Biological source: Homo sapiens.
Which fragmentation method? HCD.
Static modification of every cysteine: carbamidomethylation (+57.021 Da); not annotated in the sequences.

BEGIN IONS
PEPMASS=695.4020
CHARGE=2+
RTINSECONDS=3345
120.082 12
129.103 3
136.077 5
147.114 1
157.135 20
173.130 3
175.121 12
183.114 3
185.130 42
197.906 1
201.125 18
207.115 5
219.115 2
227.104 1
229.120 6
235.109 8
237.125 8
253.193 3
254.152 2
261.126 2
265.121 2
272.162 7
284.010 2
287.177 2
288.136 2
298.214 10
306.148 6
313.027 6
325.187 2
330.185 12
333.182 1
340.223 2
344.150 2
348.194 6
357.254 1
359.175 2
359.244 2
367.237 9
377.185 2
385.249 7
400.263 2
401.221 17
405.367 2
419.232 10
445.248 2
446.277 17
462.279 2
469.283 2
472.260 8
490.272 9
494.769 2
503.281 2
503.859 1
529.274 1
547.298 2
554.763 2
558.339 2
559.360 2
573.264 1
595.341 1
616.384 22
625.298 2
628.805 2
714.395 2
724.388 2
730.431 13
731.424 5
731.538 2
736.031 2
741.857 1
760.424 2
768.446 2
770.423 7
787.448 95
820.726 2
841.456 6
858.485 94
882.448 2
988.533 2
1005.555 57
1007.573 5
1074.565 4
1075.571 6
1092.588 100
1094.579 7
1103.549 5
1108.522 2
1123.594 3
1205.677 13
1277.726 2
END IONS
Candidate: LAISFAGNGLSALR (0.99)
Mods: none
Formula: C62H104N18O18
Intensity explained: 80%
Bond coverage: 11 of 13
Protein: Defensin alpha 5 (DEFA5, Q01523)
Residues: 42-55
Stretches of unproven order: L1-A2, A12-L13
Annotation:
y11	1092.588
y8	787.448
y9	858.485
y10	1005.555
b2	185.130
y6	616.384
a2	157.135
IS internal	201.125
y4	446.277
y12	1205.677
y7	730.431
immonium F	120.082
ISF-H2O internal	330.185
y1	175.121
AISF internal	419.232
b3	298.214
b4-H2O	367.237
SF internal	235.109
AIS internal	272.162
b4	385.249
y8-NH3	770.423
y9-NH3	841.456
y11-NH3	1075.571
ISF internal	348.194
SFA internal	306.148
SF-CO internal	207.115
IS-H2O internal	183.114
IS-CO internal	173.130
y10 2+	503.281
y10-NH3	988.533
y3	359.244
SFA-H2O internal	288.136
AIS-H2O internal	254.152
y5	559.360
FA internal	219.115
y10-NH3 2+	494.769
a4	357.254